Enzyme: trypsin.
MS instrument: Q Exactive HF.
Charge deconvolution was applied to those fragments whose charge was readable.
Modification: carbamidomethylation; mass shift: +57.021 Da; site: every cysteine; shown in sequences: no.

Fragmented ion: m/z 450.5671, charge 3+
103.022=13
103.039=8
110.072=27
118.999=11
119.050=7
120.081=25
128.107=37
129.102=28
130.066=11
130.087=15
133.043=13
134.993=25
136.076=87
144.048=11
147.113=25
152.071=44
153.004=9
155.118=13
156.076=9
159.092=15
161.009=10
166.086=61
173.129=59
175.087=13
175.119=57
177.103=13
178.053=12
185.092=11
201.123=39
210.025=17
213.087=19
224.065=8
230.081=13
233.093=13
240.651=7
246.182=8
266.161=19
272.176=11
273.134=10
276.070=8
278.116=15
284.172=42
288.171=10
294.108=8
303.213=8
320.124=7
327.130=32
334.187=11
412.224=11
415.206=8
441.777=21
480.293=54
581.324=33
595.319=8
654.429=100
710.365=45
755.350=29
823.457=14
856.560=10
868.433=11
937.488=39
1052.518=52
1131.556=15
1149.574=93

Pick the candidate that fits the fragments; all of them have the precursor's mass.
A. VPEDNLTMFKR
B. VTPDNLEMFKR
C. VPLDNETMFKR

(B)

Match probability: 0.99
Peak identities:
1149.574 y9+
173.129 a2+
175.119 y1+
1052.518 y8+
710.365 y5+
937.488 y7+
201.123 b2+
581.324 y4+
327.130 int PDN
120.081 immonium F
1131.556 y9-H2O+
823.457 y6+
412.224 y6++
303.213 y2+